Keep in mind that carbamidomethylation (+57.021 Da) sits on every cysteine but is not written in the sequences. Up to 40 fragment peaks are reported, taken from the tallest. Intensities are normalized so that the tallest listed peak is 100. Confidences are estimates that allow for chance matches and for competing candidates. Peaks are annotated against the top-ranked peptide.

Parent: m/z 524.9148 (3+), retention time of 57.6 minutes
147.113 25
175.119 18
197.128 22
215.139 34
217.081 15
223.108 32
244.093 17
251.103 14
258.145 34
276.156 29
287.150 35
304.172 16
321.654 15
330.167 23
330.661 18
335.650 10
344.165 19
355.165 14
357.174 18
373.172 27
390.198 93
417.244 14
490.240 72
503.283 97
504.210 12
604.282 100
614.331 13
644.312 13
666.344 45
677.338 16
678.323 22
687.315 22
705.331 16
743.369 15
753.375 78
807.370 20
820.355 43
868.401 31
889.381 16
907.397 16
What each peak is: {"y1": 147.113, "y2": 276.156, "y3": 390.198, "y4": 503.283, "y5": 666.344, "y6": 753.375, "y7": 868.401, "b2": 304.172, "b4": 490.240, "b5": 604.282, "b6": 705.331, "b7": 820.355, "b8": 907.397, "y2-H2O": 258.145, "y3-NH3": 373.172, "b2-NH3": 287.150, "b6-H2O": 687.315, "b6-H2O++": 344.165, "b8-H2O": 889.381, "a6": 677.338, "int TD": 217.081, "int SY-CO": 223.108, "int NE": 244.093, "int SY": 251.103, "int INE": 357.174}
Possible identities:
1. FRADNTDSYINEK [99%]
Modifications: none | Molecular formula: C67H101N19O25 | Calculated mass: 1571.7216 Da | Mass error: +0.6 ppm | Matched intensity: 78% | Bonds covered: 10 of 12 | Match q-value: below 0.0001 | Protein match: Glycine--tRNA ligase (glyQS, Q6MNT9) | Taxon: Bdellovibrio bacteriovorus | Neutral mass: 1571.723 Da

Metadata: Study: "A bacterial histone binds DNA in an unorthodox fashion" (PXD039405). Whole cell extracts or sucrose-gradient fractions digested with LysC/trypsin (iST PreOmics kit); nano-LC C18 with DMSO/formic acid gradients; data-dependent positive mode on Q Exactive (HCD) or LTQ Orbitrap Velos (CID); MaxQuant label-free quantification. Enzyme used for proteolysis: trypsin. The data were collected using HCD fragmentation.